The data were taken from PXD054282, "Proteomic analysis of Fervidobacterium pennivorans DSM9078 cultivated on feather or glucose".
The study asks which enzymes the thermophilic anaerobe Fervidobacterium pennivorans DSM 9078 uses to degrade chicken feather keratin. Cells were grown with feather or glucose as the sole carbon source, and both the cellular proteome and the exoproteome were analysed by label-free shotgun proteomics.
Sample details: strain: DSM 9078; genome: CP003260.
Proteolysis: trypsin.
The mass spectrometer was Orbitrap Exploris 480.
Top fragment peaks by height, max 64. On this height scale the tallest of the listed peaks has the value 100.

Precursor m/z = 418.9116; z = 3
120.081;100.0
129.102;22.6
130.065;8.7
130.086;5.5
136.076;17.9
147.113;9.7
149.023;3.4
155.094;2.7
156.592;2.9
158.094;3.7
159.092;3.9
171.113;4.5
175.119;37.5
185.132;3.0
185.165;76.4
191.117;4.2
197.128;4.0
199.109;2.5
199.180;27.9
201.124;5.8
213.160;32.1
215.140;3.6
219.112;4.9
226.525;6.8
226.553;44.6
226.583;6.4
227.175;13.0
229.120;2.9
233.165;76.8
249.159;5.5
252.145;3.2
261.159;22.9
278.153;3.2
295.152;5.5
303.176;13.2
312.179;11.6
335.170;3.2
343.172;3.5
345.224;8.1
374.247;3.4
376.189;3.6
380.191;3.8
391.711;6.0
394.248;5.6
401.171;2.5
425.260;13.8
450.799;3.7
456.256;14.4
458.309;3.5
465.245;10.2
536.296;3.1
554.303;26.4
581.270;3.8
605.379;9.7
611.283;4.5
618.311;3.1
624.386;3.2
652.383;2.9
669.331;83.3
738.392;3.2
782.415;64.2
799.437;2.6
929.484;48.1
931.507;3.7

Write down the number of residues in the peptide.
Peptide length = 10 residues.

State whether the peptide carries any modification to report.
None.

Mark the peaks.
175.119 is y1+ +R; 312.179 is y2+ +H; 156.592 is y2++; 425.260 is y3+ +I; 554.303 is y4+ +E; 669.331 is y5+ +D; 335.170 is y5++; 782.415 is y6+ +I; 391.711 is y6++; 929.484 is y7+ +F; 465.245 is y7++; 213.160 is b2+ +VL; 158.094 is y1-NH3+; 295.152 is y2-NH3+; 536.296 is y4-H2O+; 185.165 is a2+; 199.180 is int LI-CO; 201.124 is int ID-CO; 227.175 is int LI; 229.120 is int ID; 233.165 is int IF-CO; 261.159 is int IF; 376.189 is int FID; 380.191 is int EIH; 120.081 is immonium F

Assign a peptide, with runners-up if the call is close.
1. VLIFIDEIHR: 0.99

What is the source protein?
AAA ATPase (Ferpe_0385, H9UAI2), residues 95 to 104.

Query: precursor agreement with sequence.
Against the calculated m/z of 418.9117, the error is -0.2 ppm.

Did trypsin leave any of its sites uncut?
No missed sites.

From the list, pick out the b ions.
b2.